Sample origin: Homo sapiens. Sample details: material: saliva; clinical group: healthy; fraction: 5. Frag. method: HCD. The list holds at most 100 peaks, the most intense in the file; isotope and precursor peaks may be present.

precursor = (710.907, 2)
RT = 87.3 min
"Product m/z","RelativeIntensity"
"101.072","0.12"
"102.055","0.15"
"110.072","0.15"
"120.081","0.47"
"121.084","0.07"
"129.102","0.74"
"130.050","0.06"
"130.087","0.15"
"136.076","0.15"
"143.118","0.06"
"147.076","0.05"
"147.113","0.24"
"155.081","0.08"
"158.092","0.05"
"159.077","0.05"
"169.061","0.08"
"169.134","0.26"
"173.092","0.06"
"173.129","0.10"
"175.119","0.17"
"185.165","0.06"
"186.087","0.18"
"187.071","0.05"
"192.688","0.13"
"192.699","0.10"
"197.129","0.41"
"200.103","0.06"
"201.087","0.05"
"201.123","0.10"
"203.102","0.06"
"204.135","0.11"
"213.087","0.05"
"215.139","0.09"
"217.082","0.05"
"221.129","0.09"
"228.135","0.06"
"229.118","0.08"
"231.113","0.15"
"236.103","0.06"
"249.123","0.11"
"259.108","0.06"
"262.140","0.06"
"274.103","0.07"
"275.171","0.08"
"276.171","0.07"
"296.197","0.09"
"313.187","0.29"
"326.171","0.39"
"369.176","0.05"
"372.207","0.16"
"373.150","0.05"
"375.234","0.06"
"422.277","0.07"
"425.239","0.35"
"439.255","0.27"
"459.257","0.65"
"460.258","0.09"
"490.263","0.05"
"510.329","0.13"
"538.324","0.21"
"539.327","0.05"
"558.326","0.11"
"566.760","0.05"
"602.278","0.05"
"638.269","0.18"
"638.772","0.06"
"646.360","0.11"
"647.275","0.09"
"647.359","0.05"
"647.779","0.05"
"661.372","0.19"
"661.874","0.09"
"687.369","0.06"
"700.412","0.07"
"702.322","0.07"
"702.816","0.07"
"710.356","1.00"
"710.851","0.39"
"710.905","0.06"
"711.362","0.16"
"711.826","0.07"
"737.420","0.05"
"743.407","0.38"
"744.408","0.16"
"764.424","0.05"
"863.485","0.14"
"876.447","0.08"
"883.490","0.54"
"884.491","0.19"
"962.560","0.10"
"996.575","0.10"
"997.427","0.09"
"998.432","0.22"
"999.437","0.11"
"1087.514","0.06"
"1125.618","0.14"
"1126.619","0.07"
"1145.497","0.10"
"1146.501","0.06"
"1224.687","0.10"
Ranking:
  VPVELPVEVPSKQ [secure, 99%]
Modifications: none | Elemental formula: C65H109N15O20 | Intensity explained: 39% | Bond coverage: 10 of 12 | Stretches of unproven order: P6-V7, P10-S11
Marked peaks:
147.076 → y1
275.171 → y2
459.257 → y4
558.326 → y5
687.369 → y6
883.490 → y8
996.575 → y9
1125.618 → y10
1224.687 → y11
661.372 → y12^2
197.129 → b2
296.197 → b3
425.239 → b4
538.324 → b5
863.485 → b8
962.560 → b9
130.050 → y1-NH3
169.134 → a2
510.329 → a5
710.905 → precursor^2
313.187 → int PSK
326.171 → int PVE
439.255 → int PVEL
101.072 → Imm-Q
102.055 → Imm-E
460.258 → y4+i
539.327 → b5+i
661.874 → y12^2+i
884.491 → y8+i
1126.619 → y10+i